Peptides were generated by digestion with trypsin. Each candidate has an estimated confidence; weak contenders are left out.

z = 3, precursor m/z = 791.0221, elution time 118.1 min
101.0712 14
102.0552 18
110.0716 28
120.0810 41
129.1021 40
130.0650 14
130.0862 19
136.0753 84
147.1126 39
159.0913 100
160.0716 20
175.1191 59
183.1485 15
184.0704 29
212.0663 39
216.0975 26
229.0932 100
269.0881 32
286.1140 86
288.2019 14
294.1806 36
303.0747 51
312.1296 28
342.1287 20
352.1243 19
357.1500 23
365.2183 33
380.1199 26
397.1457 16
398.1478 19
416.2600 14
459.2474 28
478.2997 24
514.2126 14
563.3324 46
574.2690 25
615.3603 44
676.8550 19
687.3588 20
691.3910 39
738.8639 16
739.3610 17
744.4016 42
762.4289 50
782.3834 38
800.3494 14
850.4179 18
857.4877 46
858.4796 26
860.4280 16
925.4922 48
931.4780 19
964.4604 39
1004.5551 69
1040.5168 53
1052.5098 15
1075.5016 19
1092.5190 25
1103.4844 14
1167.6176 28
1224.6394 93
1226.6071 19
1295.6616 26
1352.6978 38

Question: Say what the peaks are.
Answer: 175.12 [y1 +R] | 288.20 [y2 +L] | 416.26 [y3 +Q] | 563.33 [y4 +F] | 691.39 [y5 +Q] | 762.43 [y6 +A] | 925.49 [y7 +Y] | 1040.52 [y8 +D] | 1226.61 [y9 +W] | 216.10 [b2 +TN] | 800.35 [b8] | 342.13 [internal PDE] | 514.21 [internal PDETA] | 101.07 [imm Q] | 102.06 [imm E] | 120.08 [imm F] | 136.08 [imm Y] | 159.09 [imm W]

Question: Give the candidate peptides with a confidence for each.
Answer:
  TNPDETAAEESWDYAQFQLR - 99%
Probable second peptide in the scan: NNGAGYFLEHLAFK/2 at m/z 790.90, with 147.11 [y1] | 229.09 [b2] | 286.11 [b3] | 294.18 [y2] | 357.15 [b4] | 365.22 [y3] | 615.36 [y5] | 744.40 [y6] | 857.49 [y7] | 1004.56 [y8] | 1167.62 [y9] | 1224.64 [y10] | 1352.70 [y12]